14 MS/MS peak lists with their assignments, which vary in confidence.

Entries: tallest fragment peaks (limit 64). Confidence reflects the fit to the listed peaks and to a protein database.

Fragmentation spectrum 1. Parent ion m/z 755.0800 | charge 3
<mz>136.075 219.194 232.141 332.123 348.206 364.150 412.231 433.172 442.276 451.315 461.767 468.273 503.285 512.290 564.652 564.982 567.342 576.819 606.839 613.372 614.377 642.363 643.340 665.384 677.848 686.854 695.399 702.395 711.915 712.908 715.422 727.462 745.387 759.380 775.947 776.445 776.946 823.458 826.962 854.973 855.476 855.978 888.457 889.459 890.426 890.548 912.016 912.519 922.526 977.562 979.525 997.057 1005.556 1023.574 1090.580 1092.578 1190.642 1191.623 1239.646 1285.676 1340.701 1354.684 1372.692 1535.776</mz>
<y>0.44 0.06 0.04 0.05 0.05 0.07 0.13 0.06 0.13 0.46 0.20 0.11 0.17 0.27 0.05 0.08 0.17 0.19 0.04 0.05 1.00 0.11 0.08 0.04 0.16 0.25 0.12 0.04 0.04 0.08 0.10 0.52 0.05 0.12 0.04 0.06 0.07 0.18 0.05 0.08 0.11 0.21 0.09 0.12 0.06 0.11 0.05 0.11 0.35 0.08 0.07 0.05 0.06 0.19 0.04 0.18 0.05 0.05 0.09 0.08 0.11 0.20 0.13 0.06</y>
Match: [iTRAQ8plex]-YVQQVTFDSYLYK[iTRAQ8plex] via the M+1 peak (almost certain)
Monoisotopic mass: 2261.2193 Da
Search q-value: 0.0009
Observed mass: 2262.218 Da (M+1 peak)
Annotation:
| m/z | ion |
|---|---|
| 136.075 | imm Y |
| 364.150 | int. TFD |
| 451.315 | y1 |
| 468.273 | b1 |
| 567.342 | b2 |
| 614.377 | y2 |
| 695.399 | b3 |
| 727.462 | y3 |
| 823.458 | b4 |
| 889.459 | y12-NH3++ |
| 922.526 | b5 |
| 977.562 | y5 |
| 1005.556 | b6-H2O |
| 1023.574 | b6 |
| 1092.578 | y6 |
| 1239.646 | y7 |
| 1285.676 | b8 |
| 1340.701 | y8 |
| 1354.684 | b9-H2O |
| 1372.692 | b9 |
| 1535.776 | b10 |

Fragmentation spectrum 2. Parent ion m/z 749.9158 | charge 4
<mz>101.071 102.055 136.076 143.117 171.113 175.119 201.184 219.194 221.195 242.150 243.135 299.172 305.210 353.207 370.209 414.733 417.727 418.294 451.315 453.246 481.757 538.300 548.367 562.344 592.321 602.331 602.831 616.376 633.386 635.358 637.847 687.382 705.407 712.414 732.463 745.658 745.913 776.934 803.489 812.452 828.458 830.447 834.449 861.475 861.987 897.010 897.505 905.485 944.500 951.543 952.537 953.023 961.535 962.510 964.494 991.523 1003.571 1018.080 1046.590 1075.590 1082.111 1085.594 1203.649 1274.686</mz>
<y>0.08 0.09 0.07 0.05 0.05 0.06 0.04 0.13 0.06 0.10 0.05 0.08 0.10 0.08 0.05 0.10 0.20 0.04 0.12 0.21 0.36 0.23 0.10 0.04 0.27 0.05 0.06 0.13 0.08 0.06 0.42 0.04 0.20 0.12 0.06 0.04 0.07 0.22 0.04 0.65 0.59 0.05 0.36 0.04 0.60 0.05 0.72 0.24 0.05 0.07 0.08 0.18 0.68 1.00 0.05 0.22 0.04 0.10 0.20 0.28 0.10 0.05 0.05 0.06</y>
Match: [iTRAQ8plex]-GTQ[Deamidated]LEAGLQAVAEK[iTRAQ8plex]YPDTLGAVR (highly likely)
Monoisotopic mass: 2995.6440 Da
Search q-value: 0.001
Observed mass: 2995.634 Da
Annotation:
| m/z | ion |
|---|---|
| 101.071 | imm Q |
| 102.055 | imm E |
| 136.076 | imm Y |
| 143.117 | int. GL-CO |
| 171.113 | int. GL |
| 175.119 | y1 |
| 242.150 | int. LQ |
| 243.135 | int. Q[Deamidated]L |
| 299.172 | int. GLQ |
| 305.210 | cleaved tag |
| 370.209 | int. AGLQ |
| 414.733 | y8++ |
| 592.321 | b3 |
| 616.376 | y6 |
| 633.386 | int. AEK[iTRAQ8plex] |
| 705.407 | b4 |
| 712.414 | y10++ |
| 745.658 | prec-NH3++++ |
| 745.913 | prec-NH3++++ isotope |
| 776.934 | y11++ |
| 812.452 | y12++ |
| 828.458 | y8 |
| 834.449 | b5 |
| 861.987 | y13++ |
| 897.505 | y14++ |
| 905.485 | b6 |
| 944.500 | b7-H2O |
| 952.537 | y15-H2O++ |
| 953.023 | y15-NH3++ |
| 961.535 | y15++ |
| 962.510 | b7 |
| 991.523 | y9 |
| 1003.571 | b14++ |
| 1018.080 | y16++ |
| 1046.590 | y17++ |
| 1075.590 | b8 |
| 1082.111 | y18++ |
| 1203.649 | b9 |
| 1274.686 | b10 |

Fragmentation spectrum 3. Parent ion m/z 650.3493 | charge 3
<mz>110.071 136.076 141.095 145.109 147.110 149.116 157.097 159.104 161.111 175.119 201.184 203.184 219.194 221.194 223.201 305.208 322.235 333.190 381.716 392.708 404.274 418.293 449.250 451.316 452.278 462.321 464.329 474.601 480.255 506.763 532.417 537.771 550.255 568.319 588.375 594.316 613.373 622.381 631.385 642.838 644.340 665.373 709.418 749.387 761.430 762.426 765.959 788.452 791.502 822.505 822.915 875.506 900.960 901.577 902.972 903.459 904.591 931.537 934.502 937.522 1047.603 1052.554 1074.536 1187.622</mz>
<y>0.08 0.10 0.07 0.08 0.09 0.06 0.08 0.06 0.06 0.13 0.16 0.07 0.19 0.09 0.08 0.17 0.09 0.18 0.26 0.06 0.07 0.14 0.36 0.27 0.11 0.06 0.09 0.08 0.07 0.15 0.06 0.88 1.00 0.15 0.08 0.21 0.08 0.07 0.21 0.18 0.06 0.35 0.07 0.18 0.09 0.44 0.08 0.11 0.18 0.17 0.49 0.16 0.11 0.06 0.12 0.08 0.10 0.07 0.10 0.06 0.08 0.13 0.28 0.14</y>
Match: [iTRAQ8plex]-FAVSLDDLPPPQAPR with a sodium ion in place of a proton (+21.982 Da); the site is not settled (highly likely)
Observed mass: 1948.026 Da
Annotation:
| m/z | ion |
|---|---|
| 175.119 | y1 |
| 333.190 | y6++ |
| 381.716 | y7++ |
| 452.278 | b1 |
| 506.763 | y9++ |
| 568.319 | y5 |
| 622.381 | b3 |
| 665.373 | y6 |
| 709.418 | b4 |
| 749.387 | y14++ |
| 762.426 | y7 |
| 822.505 | b5 |
| 875.506 | y8 |
| 937.522 | b6 |
| 1074.536 | b7 |
| 1187.622 | b8 |

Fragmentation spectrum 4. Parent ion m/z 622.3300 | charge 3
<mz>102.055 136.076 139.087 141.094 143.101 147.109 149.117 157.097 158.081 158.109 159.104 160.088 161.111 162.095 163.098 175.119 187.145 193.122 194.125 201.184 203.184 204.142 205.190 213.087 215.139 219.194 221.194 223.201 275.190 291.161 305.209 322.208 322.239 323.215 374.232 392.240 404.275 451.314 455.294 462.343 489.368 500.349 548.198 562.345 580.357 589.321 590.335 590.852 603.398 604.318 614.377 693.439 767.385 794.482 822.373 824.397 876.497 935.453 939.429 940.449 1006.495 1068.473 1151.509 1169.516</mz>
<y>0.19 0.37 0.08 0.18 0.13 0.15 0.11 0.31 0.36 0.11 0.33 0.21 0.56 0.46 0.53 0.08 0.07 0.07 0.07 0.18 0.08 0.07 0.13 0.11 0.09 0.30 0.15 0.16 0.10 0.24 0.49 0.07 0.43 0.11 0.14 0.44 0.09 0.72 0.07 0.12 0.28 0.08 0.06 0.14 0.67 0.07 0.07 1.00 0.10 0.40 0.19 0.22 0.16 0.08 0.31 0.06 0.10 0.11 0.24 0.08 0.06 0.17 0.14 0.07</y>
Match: [iTRAQ8plex]-SPDYGDETLEK[iTRAQ8plex] via the M+3 peak (almost certain)
Monoisotopic mass: 1860.9566 Da
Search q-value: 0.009
Observed mass: 1863.968 Da (M+3 peak)
Annotation:
| m/z | ion |
|---|---|
| 102.055 | imm E |
| 136.076 | imm Y |
| 305.209 | cleaved tag |
| 392.240 | b1 |
| 451.314 | y1 |
| 548.198 | int. PDYGD |
| 562.345 | y2-H2O |
| 580.357 | y2 |
| 604.318 | b3 |
| 693.439 | y3 |
| 767.385 | b4 |
| 794.482 | y4 |
| 824.397 | b5 |
| 939.429 | b6 |
| 1068.473 | b7 |
| 1151.509 | b8-H2O |
| 1169.516 | b8 |

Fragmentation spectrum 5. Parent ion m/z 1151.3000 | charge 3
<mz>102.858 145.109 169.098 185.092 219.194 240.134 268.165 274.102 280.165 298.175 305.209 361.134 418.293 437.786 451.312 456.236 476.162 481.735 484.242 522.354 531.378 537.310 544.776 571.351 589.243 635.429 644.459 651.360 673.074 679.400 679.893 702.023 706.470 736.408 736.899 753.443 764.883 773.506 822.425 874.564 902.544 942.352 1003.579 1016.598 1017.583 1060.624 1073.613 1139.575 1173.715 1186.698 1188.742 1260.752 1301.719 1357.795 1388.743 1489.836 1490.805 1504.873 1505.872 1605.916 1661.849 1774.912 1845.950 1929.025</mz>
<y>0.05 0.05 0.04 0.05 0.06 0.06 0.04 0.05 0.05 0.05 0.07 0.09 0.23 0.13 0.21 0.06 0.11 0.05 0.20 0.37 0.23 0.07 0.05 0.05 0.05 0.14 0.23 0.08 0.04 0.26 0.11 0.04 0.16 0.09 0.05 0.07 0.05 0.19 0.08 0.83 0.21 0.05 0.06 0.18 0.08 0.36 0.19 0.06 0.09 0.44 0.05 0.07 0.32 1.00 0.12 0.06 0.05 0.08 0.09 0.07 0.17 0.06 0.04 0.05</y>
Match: [iTRAQ8plex]-LLLEENGIDSTGDLATFPSLGEPAAIAK[iTRAQ8plex] via the M+1 peak (almost certain)
Monoisotopic mass: 3449.8755 Da
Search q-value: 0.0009
Observed mass: 3450.878 Da (M+1 peak)
Annotation:
| m/z | ion |
|---|---|
| 169.098 | int. PA |
| 185.092 | int. PS |
| 240.134 | int. PAA |
| 274.102 | int. TGD |
| 280.165 | int. PSL-H2O |
| 298.175 | int. PSL |
| 305.209 | cleaved tag |
| 361.134 | int. DSTG |
| 418.293 | b1 |
| 437.786 | y6++ |
| 451.312 | y1 |
| 484.242 | int. PSLGE |
| 522.354 | y2 |
| 531.378 | b2 |
| 635.429 | y3 |
| 644.459 | b3 |
| 679.400 | y11++ |
| 706.470 | y4 |
| 773.506 | b4 |
| 874.564 | y6 |
| 902.544 | b5 |
| 1016.598 | b6 |
| 1060.624 | y8 |
| 1073.613 | b7 |
| 1173.715 | y9 |
| 1186.698 | b8 |
| 1260.752 | y10 |
| 1301.719 | b9 |
| 1357.795 | y11 |
| 1388.743 | b10 |
| 1504.873 | y12 |
| 1505.872 | y12 isotope |
| 1605.916 | y13 |
| 1661.849 | b13 |
| 1774.912 | b14 |
| 1845.950 | b15 |
| 1929.025 | b16-H2O |

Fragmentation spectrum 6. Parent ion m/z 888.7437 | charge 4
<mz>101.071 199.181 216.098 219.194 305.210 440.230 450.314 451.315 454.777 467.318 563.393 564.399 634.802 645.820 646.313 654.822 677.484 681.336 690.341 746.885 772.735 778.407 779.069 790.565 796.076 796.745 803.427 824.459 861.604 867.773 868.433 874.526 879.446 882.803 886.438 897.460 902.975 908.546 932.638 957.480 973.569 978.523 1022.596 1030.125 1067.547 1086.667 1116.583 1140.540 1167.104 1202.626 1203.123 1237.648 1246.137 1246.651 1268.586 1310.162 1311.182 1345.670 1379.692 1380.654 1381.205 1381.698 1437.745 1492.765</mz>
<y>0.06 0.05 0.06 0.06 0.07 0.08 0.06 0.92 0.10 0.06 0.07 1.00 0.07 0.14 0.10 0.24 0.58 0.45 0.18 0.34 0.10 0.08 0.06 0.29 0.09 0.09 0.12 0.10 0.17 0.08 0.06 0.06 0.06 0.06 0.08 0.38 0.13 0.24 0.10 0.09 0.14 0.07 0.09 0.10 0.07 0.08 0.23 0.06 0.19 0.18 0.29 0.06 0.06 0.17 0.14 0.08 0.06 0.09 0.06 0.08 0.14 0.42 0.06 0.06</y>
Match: [iTRAQ8plex]-GQIEM[Oxidation]VNDTALIQAGDRVTASQAALLLK[iTRAQ8plex] via the M+1 peak (almost certain)
Monoisotopic mass: 3549.9650 Da
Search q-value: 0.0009
Observed mass: 3550.946 Da (M+1 peak)
Annotation:
| m/z | ion |
|---|---|
| 101.071 | imm Q |
| 216.098 | int. SQ |
| 305.210 | cleaved tag |
| 451.315 | y1 |
| 564.399 | y2 |
| 677.484 | y3 |
| 790.565 | y4 |
| 861.604 | y5 |
| 879.446 | b5 |
| 932.638 | y6 |
| 973.569 | y16++ |
| 978.523 | b6 |
| 1030.125 | y17++ |
| 1086.667 | y18++ |
| 1116.583 | b18++ |
| 1167.104 | b19++ |
| 1202.626 | b20++ |
| 1203.123 | b20++ isotope |
| 1237.648 | b21-NH3++ |
| 1246.137 | b21++ |
| 1310.162 | b22++ |
| 1345.670 | b23++ |
| 1379.692 | b10 |
| 1381.205 | b24++ |
| 1381.698 | b24++ isotope |
| 1437.745 | b25++ |
| 1492.765 | b11 |

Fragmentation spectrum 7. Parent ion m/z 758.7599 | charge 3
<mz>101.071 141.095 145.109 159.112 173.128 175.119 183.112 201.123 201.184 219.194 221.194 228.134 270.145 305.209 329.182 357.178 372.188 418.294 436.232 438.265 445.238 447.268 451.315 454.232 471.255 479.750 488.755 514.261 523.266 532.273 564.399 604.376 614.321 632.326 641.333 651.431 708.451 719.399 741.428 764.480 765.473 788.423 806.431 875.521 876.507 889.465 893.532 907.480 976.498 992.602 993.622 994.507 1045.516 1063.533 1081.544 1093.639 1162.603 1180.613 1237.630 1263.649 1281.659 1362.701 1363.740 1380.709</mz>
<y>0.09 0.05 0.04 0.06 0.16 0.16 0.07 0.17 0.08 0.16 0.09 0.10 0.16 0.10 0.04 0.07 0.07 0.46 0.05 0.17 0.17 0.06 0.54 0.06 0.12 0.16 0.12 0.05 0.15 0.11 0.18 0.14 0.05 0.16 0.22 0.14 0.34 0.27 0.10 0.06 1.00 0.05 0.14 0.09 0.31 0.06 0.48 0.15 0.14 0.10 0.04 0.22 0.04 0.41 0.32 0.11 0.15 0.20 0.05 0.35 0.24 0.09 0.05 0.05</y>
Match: [iTRAQ8plex]-IWDSTSSVTVQGGSLK[iTRAQ8plex] via the M+1 peak (almost certain)
Monoisotopic mass: 2272.2524 Da
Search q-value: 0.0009
Observed mass: 2273.258 Da (M+1 peak)
Annotation:
| m/z | ion |
|---|---|
| 101.071 | imm Q |
| 173.128 | int. VT-CO |
| 183.112 | int. VT-H2O |
| 201.123 | int. VT |
| 228.134 | int. VQ |
| 305.209 | cleaved tag |
| 329.182 | int. TVQ |
| 418.294 | b1 |
| 438.265 | y6-H2O++ |
| 447.268 | y6++ |
| 451.315 | y1 |
| 564.399 | y2 |
| 604.376 | b2 |
| 651.431 | y3 |
| 708.451 | y4 |
| 719.399 | b3 |
| 765.473 | y5 |
| 788.423 | b4-H2O |
| 806.431 | b4 |
| 875.521 | y6-H2O |
| 876.507 | y6-NH3 |
| 889.465 | b5-H2O |
| 893.532 | y6 |
| 907.480 | b5 |
| 976.498 | b6-H2O |
| 992.602 | y7 |
| 994.507 | b6 |
| 1063.533 | b7-H2O |
| 1081.544 | b7 |
| 1093.639 | y8 |
| 1162.603 | b8-H2O |
| 1180.613 | b8 |
| 1263.649 | b9-H2O |
| 1281.659 | b9 |
| 1362.701 | b10-H2O |
| 1380.709 | b10 |

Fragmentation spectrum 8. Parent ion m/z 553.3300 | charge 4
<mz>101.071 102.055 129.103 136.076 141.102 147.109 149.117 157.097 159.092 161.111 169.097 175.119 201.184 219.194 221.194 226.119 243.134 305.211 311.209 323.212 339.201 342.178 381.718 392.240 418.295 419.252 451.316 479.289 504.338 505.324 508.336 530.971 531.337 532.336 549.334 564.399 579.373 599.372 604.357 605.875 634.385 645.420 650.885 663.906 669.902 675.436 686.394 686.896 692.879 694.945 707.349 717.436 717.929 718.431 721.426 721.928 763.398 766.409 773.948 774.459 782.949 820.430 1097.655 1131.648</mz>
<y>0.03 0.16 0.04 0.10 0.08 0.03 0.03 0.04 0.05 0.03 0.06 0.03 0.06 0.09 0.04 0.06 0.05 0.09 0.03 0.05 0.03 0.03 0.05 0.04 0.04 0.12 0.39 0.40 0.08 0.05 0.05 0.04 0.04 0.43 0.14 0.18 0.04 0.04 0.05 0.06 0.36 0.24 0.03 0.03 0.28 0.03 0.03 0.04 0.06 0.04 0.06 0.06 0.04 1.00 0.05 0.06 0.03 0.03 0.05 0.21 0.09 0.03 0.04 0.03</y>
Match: [iTRAQ8plex]-GGILEPAGITEIK[iTRAQ8plex]FR via the M+1 peak (almost certain)
Monoisotopic mass: 2208.3092 Da
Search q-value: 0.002
Observed mass: 2209.291 Da (M+1 peak)
Annotation:
| m/z | ion |
|---|---|
| 102.055 | imm E |
| 141.102 | int. PA-CO |
| 169.097 | int. PA |
| 175.119 | y1 |
| 226.119 | int. PAG |
| 243.134 | int. LE |
| 305.211 | cleaved tag |
| 339.201 | int. PAGI |
| 419.252 | b2 |
| 479.289 | y10+++ |
| 504.338 | a3 |
| 532.336 | b3 |
| 549.334 | y6++ |
| 605.875 | y7++ |
| 634.385 | y8++ |
| 645.420 | b4 |
| 669.902 | y9++ |
| 718.431 | y10++ |
| 773.948 | y11-H2O++ |
| 774.459 | b5 |
| 782.949 | y11++ |
| 1097.655 | y6 |

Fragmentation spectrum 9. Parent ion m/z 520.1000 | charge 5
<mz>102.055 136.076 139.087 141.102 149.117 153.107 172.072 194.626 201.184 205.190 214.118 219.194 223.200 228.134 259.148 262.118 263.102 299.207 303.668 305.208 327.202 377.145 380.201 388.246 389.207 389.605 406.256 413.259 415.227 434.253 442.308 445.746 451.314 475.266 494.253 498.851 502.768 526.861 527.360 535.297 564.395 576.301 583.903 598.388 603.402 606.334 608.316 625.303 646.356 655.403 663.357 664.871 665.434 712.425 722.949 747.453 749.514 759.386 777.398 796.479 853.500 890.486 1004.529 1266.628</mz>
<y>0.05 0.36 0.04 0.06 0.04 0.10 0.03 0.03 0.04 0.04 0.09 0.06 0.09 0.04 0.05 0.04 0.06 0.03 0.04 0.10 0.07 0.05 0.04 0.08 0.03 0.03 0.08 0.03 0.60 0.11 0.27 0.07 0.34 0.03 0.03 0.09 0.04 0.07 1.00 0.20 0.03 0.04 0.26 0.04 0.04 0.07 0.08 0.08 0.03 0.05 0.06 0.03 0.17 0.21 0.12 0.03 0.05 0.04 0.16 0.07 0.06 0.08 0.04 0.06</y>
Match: [iTRAQ8plex]-TEAGNLNFDYLGLK[iTRAQ8plex]K[iTRAQ8plex] via the M+1 peak (almost certain)
Monoisotopic mass: 2594.4836 Da
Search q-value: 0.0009
Observed mass: 2595.464 Da (M+1 peak)
Annotation:
| m/z | ion |
|---|---|
| 102.055 | imm E |
| 136.076 | imm Y |
| 172.072 | int. GN |
| 228.134 | int. NL |
| 262.118 | int. NF |
| 263.102 | int. FD |
| 305.208 | cleaved tag |
| 377.145 | int. NFD |
| 389.605 | y5+++ |
| 406.256 | b1 |
| 442.308 | y2++ |
| 451.314 | y1 |
| 498.851 | y3++ |
| 527.360 | y4++ |
| 535.297 | b2 |
| 583.903 | y5++ |
| 606.334 | b3 |
| 663.357 | b4 |
| 665.434 | y6++ |
| 722.949 | y7++ |
| 759.386 | b5-H2O |
| 777.398 | b5 |
| 796.479 | y8++ |
| 853.500 | y9++ |
| 890.486 | b6 |
| 1004.529 | b7 |
| 1266.628 | b9 |

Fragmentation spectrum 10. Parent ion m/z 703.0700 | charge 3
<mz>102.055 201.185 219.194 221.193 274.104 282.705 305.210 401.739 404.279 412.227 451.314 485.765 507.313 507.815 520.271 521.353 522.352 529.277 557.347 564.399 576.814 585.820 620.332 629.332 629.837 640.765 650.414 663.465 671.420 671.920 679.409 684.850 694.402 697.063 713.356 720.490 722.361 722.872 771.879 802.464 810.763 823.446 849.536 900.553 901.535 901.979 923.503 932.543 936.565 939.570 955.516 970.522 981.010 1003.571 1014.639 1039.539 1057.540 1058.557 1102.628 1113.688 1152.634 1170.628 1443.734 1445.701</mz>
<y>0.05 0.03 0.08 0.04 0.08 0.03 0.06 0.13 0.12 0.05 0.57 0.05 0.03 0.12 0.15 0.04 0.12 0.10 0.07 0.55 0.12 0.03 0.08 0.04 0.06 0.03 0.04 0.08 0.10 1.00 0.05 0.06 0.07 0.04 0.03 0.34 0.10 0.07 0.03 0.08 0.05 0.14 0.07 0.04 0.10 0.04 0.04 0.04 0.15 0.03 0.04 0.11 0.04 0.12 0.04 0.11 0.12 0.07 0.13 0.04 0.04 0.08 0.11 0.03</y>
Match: [iTRAQ8plex]-EFLEFSLSQ[Deamidated]GVLK[iTRAQ8plex] via the M+1 peak (highly likely)
Monoisotopic mass: 2105.1870 Da
Observed mass: 2106.188 Da (M+1 peak)
Annotation:
| m/z | ion |
|---|---|
| 102.055 | imm E |
| 274.104 | int. SQ[Deamidated]G |
| 282.705 | y2++ |
| 305.210 | cleaved tag |
| 451.314 | y1 |
| 564.399 | y2 |
| 663.465 | y3 |
| 694.402 | b3 |
| 697.063 | prec-NH3+++ |
| 720.490 | y4 |
| 823.446 | b4 |
| 849.536 | y5 |
| 936.565 | y6 |
| 970.522 | b5 |
| 1039.539 | b6-H2O |
| 1057.540 | b6 |
| 1152.634 | b7-H2O |
| 1170.628 | b7 |
| 1443.734 | b10 |

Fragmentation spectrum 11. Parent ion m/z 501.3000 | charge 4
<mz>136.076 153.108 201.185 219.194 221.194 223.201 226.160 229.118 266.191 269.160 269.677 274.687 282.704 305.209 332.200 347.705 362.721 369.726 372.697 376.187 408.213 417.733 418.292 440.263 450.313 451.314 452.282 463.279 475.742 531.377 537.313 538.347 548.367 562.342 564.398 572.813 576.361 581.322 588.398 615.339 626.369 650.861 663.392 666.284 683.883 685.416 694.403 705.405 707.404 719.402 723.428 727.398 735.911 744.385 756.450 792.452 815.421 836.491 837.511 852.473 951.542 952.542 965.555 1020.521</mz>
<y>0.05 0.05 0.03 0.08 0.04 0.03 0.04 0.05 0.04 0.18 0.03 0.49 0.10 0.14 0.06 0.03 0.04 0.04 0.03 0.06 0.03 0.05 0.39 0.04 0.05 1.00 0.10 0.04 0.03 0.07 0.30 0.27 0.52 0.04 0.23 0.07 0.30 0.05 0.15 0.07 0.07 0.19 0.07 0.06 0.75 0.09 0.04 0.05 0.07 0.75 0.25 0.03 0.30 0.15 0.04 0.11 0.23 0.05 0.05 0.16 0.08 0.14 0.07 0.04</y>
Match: [iTRAQ8plex]-ILGIGVHEQDALK[iTRAQ8plex] via the M+1 peak (almost certain)
Monoisotopic mass: 2000.1880 Da
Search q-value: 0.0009
Observed mass: 2001.171 Da (M+1 peak)
Annotation:
| m/z | ion |
|---|---|
| 226.160 | y1++ |
| 282.704 | y2++ |
| 305.209 | cleaved tag |
| 418.292 | b1 |
| 451.314 | y1 |
| 531.377 | b2 |
| 562.342 | b8++ |
| 564.398 | y2 |
| 572.813 | y7++ |
| 588.398 | b3 |
| 626.369 | b9++ |
| 650.861 | y9++ |
| 683.883 | b10++ |
| 707.404 | y10++ |
| 719.402 | b11++ |
| 727.398 | y11-NH3++ |
| 735.911 | y11++ |
| 792.452 | y12++ |

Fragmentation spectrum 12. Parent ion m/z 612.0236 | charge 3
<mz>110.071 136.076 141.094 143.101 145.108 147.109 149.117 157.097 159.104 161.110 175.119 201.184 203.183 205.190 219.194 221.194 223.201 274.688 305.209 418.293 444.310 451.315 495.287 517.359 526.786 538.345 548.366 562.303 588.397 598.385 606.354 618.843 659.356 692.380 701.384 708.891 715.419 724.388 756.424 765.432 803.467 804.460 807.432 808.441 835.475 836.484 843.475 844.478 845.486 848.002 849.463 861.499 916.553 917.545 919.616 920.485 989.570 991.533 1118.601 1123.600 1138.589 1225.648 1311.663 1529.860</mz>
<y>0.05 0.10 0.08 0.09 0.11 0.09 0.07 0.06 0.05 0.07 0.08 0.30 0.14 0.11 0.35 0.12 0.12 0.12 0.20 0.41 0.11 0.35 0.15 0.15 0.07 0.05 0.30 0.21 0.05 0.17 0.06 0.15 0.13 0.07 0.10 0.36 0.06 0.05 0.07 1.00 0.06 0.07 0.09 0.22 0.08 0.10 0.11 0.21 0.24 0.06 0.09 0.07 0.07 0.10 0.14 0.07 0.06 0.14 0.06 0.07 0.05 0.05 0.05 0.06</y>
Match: unassigned
Observed mass: 1833.049 Da

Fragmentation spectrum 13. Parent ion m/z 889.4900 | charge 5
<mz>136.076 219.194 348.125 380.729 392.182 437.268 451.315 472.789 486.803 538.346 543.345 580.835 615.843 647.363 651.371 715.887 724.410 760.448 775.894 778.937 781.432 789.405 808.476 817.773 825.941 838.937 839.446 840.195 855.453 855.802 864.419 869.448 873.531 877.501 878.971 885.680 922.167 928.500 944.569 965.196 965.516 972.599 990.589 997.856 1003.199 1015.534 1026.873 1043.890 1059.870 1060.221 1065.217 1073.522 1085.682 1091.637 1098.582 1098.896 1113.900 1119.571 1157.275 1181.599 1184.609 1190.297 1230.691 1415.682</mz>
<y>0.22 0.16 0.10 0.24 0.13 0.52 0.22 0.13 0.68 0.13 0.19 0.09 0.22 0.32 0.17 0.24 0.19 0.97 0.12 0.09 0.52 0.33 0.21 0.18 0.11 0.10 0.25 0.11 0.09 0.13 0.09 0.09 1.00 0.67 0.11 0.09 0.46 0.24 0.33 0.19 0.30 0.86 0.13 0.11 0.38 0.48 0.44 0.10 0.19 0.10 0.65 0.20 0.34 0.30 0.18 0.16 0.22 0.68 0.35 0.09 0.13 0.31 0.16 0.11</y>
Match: [iTRAQ8plex]-LDNLIVLYDANEVTLDK[iTRAQ8plex]M[Oxidation]AEYTQSEDIIK[iTRAQ8plex]R via the M+2 peak (highly likely)
Monoisotopic mass: 4440.3866 Da
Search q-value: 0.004
Observed mass: 4442.414 Da (M+2 peak)
Annotation:
| m/z | ion |
|---|---|
| 136.076 | imm Y |
| 392.182 | int. LYD |
| 647.363 | b3 |
| 760.448 | b4 |
| 778.937 | y10++ |
| 817.773 | y15+++ |
| 855.453 | y16+++ |
| 873.531 | b5 |
| 878.971 | y12++ |
| 885.680 | prec-NH3^5 |
| 922.167 | y18+++ |
| 972.599 | b6 |
| 1003.199 | y20+++ |
| 1026.873 | y21+++ |
| 1065.217 | y22+++ |
| 1085.682 | b7 |
| 1119.571 | y23+++ |
| 1157.275 | y24+++ |
| 1190.297 | y25+++ |

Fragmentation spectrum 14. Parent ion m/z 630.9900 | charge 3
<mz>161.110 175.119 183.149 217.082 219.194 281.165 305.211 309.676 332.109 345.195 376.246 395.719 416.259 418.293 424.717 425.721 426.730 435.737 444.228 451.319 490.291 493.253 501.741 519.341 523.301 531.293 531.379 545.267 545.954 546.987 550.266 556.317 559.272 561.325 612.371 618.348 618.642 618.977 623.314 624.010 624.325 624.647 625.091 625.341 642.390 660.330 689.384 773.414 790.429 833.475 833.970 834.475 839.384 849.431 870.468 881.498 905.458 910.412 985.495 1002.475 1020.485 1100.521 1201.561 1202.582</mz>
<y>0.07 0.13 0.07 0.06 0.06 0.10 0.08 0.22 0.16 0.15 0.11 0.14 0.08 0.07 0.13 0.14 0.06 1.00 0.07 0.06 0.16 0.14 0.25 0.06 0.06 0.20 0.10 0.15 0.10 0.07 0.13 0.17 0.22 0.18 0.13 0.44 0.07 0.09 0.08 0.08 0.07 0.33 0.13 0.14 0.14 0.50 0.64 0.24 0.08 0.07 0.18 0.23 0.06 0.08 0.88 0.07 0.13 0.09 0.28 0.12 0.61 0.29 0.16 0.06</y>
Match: [iTRAQ8plex]-ANAGATDDPIEDQLR via the M+1 peak (almost certain)
Monoisotopic mass: 1888.9433 Da
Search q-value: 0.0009
Observed mass: 1889.948 Da (M+1 peak)
Annotation:
| m/z | ion |
|---|---|
| 175.119 | y1 |
| 217.082 | int. TD |
| 305.211 | cleaved tag |
| 332.109 | int. TDD |
| 376.246 | b1 |
| 416.259 | y3 |
| 426.730 | y7-H2O++ |
| 435.737 | y7++ |
| 490.291 | b2 |
| 493.253 | y8++ |
| 531.293 | y4 |
| 561.325 | b3 |
| 618.348 | b4 |
| 624.647 | prec-H2O+++ |
| 660.330 | y5 |
| 689.384 | b5 |
| 773.414 | y6 |
| 790.429 | b6 |
| 870.468 | y7 |
| 905.458 | b7 |
| 985.495 | y8 |
| 1002.475 | b8-H2O |
| 1020.485 | b8 |
| 1100.521 | y9 |
| 1201.561 | y10 |

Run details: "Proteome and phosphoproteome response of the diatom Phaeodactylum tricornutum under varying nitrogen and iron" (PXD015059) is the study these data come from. Sample from Phaeodactylum tricornutum. The diatom Phaeodactylum tricornutum was grown under varying iron levels over a diel cycle, or under short-term nitrogen changes with different nitrogen sources. The proteome and phosphoproteome were profiled with iTRAQ labelling to find phosphorylation changes tied to nutrient status. The enzyme used for digestion was trypsin. Which instrument? LTQ Orbitrap Velos.